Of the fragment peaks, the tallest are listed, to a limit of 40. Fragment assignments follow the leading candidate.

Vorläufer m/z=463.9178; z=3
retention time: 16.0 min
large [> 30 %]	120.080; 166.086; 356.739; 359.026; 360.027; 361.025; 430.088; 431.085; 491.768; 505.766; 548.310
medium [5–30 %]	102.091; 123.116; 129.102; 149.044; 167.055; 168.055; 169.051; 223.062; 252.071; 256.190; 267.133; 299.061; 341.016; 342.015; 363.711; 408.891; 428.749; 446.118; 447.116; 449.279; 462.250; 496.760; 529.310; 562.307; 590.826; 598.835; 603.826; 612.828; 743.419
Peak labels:
| m/z | ion |
|---|---|
| 166.086 | y1 |
| 267.133 | y2 |
| 462.250 | b7^2+ |
| 505.766 | b8^2+ |
| 562.307 | b9^2+ |
| 612.828 | b10^2+ |
| 496.760 | b8-H2O^2+ |
| 603.826 | b10-H2O^2+ |
| 120.080 | F immonium |
Interpretation: RRHYPVNSITF - 90%
Mods: none; Elemental formula: C63H96N20O16; Monoisotopic mass: 1388.7313 Da; Explained intensity: 30%; Backbone bonds with an ion: 4 of 10; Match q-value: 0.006; Protein: Tensin-2 (TNS2, Q63HR2); Stretches of unproven order: R1-N7

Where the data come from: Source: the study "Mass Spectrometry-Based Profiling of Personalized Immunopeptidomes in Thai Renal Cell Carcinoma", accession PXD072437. Organism(s): Homo sapiens. Sample details: material: kidney tumour tissue; clinical group: renal cell carcinoma; extract: HLA class I immunopeptides (W6/32 immunoprecipitation); fraction: 3. Enzyme field: none; sample not digested. The peptides were measured on Q Exactive HF.